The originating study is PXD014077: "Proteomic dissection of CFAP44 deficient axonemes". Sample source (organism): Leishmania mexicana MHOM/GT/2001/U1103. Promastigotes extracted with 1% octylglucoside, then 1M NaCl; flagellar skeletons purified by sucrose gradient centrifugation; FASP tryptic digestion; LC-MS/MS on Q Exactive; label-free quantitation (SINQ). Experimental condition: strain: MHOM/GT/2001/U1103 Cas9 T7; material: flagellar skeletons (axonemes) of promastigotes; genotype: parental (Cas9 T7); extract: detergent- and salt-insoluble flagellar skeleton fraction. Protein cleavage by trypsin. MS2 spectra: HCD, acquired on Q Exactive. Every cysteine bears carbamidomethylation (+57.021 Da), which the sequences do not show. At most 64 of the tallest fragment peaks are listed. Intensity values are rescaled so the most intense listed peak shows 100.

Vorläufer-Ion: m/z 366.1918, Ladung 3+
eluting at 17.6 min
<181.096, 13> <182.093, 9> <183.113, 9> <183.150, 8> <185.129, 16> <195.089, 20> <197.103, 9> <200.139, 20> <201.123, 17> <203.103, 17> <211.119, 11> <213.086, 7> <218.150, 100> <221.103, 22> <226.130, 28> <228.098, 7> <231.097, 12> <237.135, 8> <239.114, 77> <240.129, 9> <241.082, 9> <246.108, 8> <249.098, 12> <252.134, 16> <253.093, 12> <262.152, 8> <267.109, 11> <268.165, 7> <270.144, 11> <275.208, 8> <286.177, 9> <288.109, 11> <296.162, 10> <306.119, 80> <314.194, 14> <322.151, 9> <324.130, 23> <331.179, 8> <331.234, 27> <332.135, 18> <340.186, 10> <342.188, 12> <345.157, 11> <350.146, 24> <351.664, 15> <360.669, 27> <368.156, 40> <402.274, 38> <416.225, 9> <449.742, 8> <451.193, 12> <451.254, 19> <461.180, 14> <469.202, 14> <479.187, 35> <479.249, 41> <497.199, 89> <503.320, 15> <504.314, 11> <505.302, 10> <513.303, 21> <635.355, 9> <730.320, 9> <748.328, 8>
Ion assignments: 218.150 [y2 +AK], 331.234 [y3 +I], 402.274 [y4 +A], 503.320 [y5 +T], 239.114 [b2 +HT], 368.156 [b3 +E], 497.199 [b4 +E], 200.139 [y2-18], 201.123 [y2-17], 221.103 [b2-18], 350.146 [b3-18], 479.187 [b4-18], 748.328 [b7-18], 211.119 [a2], 469.202 [a4], 185.129 [int(AI)], 203.103 [int(TE-28)], 213.086 [int(TE-18)], 231.097 [int(TE)], 252.134 [int(PTA-18)], 268.165 [int(TAI-18)], 270.144 [int(PTA)], 286.177 [int(TAI)]
Potential peptides:
* HTEEPTAIAK - almost certain
Chemical formula: C47H77N13O17 | Theoretical neutral mass: 1095.5560 Da | Precursor error: -2.2 ppm | Share of listed intensity explained: 51% | Cleavages seen: 7 of 9 | Protein match: Uncharacterized protein (LMXM_16_0020, E9AQF8) | Location: 159-168 | Neutral mass: 1095.554 Da | Order taken from the database: H1-T2, A9-K10